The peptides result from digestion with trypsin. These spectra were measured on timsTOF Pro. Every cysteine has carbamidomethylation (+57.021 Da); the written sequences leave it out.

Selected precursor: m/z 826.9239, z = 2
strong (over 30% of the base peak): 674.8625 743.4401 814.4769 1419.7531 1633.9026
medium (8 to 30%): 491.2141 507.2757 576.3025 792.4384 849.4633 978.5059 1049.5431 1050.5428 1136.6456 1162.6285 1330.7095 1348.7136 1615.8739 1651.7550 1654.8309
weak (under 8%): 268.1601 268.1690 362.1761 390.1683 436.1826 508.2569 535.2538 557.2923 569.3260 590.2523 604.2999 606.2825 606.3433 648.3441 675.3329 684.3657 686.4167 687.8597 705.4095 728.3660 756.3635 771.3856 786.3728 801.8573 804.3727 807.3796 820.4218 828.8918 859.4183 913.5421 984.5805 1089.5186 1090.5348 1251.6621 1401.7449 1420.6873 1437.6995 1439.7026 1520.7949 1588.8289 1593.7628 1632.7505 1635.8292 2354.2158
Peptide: TLM[Oxidation]ELAEGSVVTTASK, 0.99
Calculated monoisotopic mass: 1651.8339 Da
Precursor error: -0.4 ppm
Cleavages seen: 9 of 15
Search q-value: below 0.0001
Measured neutral mass: 1651.833 Da
Peak labels: 362.1761 (b3); 491.2141 (b4); 507.2757 (y5); 576.3025 (a5); 604.2999 (b5); 606.3433 (y6); 675.3329 (b6); 705.4095 (y7); 786.3728 (b7-H2O); 792.4384 (y8); 804.3727 (b7); 849.4633 (y9); 978.5059 (y10); 1049.5431 (y11); 1162.6285 (y12); 1420.6873 (y14-H2O)